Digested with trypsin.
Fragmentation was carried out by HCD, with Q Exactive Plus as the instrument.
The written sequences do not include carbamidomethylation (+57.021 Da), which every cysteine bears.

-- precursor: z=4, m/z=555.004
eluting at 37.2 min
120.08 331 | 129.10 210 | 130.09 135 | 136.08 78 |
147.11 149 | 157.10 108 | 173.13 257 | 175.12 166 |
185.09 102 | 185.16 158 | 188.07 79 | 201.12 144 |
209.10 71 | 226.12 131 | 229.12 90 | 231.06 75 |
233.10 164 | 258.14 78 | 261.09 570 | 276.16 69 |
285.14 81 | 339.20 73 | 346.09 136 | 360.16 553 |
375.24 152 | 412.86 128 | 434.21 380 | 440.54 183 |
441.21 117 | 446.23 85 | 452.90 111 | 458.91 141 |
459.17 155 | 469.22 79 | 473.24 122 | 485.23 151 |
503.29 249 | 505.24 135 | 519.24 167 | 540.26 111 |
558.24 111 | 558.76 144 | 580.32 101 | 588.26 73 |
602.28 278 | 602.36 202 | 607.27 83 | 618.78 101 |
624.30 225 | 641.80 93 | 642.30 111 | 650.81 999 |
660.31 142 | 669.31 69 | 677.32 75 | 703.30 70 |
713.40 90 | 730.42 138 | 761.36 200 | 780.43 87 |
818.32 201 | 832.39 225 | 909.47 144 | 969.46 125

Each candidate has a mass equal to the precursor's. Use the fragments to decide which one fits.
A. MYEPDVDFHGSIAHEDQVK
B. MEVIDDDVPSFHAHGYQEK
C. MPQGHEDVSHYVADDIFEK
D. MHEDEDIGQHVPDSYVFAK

B, sequence MEVIDDDVPSFHAHGYQEK.

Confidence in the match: 99%
Fragment assignments:
immonium F 120.08
y1-H2O 129.10
y1-NH3 130.09
immonium Y 136.08
y1 147.11
internal-PS-CO 157.10
internal-PS 185.09
internal-EV-CO 201.12
internal-HA 209.10
internal-EV 229.12
internal-DD 231.06
a2 233.10
y2-H2O 258.14
b2 261.09
y2 276.16
internal-FH 285.14
internal-DDD 346.09
b3 360.16
y11^3+ 434.21
internal-IDDD 459.17
internal-PSFH 469.22
b4 473.24
y8^2+ 485.23
internal-PSFHA 540.26
y9^2+ 558.76
y10^2+ 602.28
y5-NH3 607.27
y5 624.30
y11-H2O^2+ 641.80
y11-H2O^2+ isotope 642.30
y11^2+ 650.81
internal-PSFHAH 677.32
b6 703.30
y6 761.36
b7 818.32
y7 832.39
y8 969.46